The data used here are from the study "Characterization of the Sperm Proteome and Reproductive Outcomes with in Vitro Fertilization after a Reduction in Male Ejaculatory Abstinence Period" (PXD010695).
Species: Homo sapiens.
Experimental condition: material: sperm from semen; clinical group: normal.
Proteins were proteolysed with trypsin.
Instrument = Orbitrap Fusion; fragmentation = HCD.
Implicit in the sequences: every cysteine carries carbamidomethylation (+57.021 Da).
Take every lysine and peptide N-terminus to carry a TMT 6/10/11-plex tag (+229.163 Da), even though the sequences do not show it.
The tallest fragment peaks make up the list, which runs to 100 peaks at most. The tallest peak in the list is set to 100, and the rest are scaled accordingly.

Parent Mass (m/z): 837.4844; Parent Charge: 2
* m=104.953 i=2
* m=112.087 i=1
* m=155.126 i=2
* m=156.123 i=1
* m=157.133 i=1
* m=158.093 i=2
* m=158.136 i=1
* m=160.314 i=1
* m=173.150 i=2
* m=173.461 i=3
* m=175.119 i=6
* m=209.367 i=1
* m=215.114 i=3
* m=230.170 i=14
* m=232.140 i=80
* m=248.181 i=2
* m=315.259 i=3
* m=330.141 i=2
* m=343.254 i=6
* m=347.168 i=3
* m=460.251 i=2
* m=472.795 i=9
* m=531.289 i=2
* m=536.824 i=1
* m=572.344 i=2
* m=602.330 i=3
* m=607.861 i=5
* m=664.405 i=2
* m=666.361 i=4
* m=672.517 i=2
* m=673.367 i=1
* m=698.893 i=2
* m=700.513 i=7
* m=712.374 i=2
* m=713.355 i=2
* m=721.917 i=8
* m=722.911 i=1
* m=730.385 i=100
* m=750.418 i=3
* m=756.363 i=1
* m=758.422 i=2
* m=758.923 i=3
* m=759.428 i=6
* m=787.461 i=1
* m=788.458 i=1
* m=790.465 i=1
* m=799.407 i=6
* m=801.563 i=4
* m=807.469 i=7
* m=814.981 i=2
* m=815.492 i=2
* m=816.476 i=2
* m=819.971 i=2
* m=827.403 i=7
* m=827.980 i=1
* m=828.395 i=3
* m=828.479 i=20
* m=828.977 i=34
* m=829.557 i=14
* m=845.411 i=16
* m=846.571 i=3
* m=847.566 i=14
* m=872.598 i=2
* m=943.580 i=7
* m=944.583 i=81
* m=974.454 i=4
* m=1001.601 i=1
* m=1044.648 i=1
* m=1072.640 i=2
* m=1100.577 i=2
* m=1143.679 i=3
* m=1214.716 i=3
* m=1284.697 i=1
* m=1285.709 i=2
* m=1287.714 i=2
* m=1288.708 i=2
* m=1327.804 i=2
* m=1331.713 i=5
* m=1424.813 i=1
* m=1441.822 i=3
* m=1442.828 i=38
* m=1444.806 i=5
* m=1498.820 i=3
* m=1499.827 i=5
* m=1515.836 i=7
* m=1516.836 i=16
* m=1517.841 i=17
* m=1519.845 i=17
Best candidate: IKEN[+0.9840]GAAALDGR (0.99)
Modified residues: deamidation on N4
Chemical formula: C66[13C]8H126N18[15N]2O23
Mass error: +1.7 ppm
Matched intensity: 74%
Cleavages seen: 11 of 11
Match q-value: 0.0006
Source protein: Synaptojanin-2-binding protein (SYNJ2BP, P57105)
Measured neutral mass: 1672.954 Da
Order not fixed by the main ion series: none
Peak labels: 175.12 y1 | 232.14 y2 | 347.17 y3 | 460.25 y4 | 531.29 y5 | 602.33 y6 | 673.37 y7 | 730.39 y8 | 845.41 y9 | 974.45 y10 | 1331.71 y11 | 666.36 y11²⁺ | 343.25 b1 | 700.51 b2 | 829.56 b3 | 944.58 b4 | 1001.60 b5 | 1072.64 b6 | 536.82 b6²⁺ | 1143.68 b7 | 572.34 b7²⁺ | 1214.72 b8 | 607.86 b8²⁺ | 1327.80 b9 | 664.41 b9²⁺ | 1442.83 b10 | 721.92 b10²⁺ | 158.09 y1-NH3 | 215.11 y2-NH3 | 330.14 y3-NH3 | 712.37 y8-H2O | 713.36 y8-NH3 | 827.40 y9-H2O | 1424.81 b10-H2O | 315.26 a1 | 672.52 a2 | 801.56 a3 | 1044.65 a6 | 828.48 parent-H2O²⁺ | 828.98 parent-NH3²⁺ | 112.09 immonium R-NH3 | 230.17 whole tag